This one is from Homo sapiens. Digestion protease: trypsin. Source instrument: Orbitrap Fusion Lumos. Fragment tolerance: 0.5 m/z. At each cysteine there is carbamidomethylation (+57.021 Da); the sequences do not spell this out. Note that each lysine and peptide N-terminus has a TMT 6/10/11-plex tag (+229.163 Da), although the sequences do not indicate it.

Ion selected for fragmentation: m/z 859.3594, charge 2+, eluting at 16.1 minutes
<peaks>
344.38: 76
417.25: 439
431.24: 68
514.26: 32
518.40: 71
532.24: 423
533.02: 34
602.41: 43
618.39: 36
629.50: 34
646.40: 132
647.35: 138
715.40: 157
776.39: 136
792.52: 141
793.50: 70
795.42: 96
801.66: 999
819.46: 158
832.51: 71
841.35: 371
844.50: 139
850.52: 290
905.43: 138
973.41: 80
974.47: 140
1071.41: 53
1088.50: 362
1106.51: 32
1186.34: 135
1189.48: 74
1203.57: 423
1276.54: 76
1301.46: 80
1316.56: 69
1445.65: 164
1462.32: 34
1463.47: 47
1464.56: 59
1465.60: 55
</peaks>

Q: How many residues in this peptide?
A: Residue count: 12.

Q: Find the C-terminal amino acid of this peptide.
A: Arginine, i.e. R.

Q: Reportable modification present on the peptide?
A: Yes, specifically phosphorylation on S5.

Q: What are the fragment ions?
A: 344.38 [b1], 417.25 [y3], 431.24 [b2], 514.26 [y4-H2O], 518.40 [b3], 532.24 [y4], 618.39 [a4], 629.50 [b4-NH3], 646.40 [b4], 647.35 [y5], 715.40 [b5-H3PO4], 776.39 [y6], 795.42 [b5-H2O], 844.50 [b6-H3PO4], 850.52 [precursor-H2O^2+], 905.43 [y7], 973.41 [b7-H3PO4], 974.47 [y8-H3PO4], 1071.41 [b7], 1088.50 [b8-H3PO4], 1186.34 [b8], 1189.48 [y10-H3PO4], 1203.57 [b9-H3PO4], 1276.54 [y11-H3PO4], 1301.46 [b9], 1316.56 [b10-H3PO4], 1445.65 [b11-H3PO4]

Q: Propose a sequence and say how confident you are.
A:
#1 NSSQS[Phospho]EEDDIER - almost certain

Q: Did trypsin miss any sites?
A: No site was missed.